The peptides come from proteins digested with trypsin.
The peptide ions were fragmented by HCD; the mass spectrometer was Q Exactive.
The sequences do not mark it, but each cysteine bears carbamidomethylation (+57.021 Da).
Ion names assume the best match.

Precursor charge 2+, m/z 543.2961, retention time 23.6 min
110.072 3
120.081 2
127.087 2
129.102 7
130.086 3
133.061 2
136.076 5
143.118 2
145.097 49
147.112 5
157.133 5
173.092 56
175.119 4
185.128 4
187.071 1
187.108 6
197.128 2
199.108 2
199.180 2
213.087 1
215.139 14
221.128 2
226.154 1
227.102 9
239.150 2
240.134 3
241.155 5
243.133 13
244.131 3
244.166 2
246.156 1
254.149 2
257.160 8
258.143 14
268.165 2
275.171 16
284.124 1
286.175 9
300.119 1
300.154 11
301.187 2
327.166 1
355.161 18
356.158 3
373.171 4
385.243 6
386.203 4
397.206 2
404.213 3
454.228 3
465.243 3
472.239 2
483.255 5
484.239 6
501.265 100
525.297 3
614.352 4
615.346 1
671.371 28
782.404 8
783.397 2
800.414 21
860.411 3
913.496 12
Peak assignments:
ion	m/z
y1+ +K	147.11
y2+ +Q	275.17
y3+ +E	404.21
y4+ +P	501.27
y5+ +I	614.35
y6+ +G	671.37
y7+ +E	800.41
y8+ +L	913.50
b2+ +TA	173.09
b3+ +L	286.18
b5+ +EG	472.24
y1-H2O+	129.10
y1-NH3+	130.09
y2-H2O+	257.16
y2-NH3+	258.14
y3-H2O+	386.20
y4-H2O+	483.26
y4-NH3+	484.24
y7-H2O+	782.40
b3-H2O+	268.17
b4-H2O+	397.21
b5-H2O+	454.23
a2+	145.10
internal-AL-CO	157.13
internal-AL	185.13
internal-EG	187.07
internal-PE-CO	199.11
internal-LE-CO	215.14
internal-PE	227.10
internal-LE	243.13
internal-LEG	300.15
internal-PEQ	355.16
Likeliest peptide: TALEGIPEQK, confident, 99%
Elemental formula: C47H80N12O17; Theoretical neutral mass: 1084.5764 Da; Precursor error: +1.1 ppm; Intensity explained: 85%; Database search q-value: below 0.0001; Order not shown by the fragments: T1-A2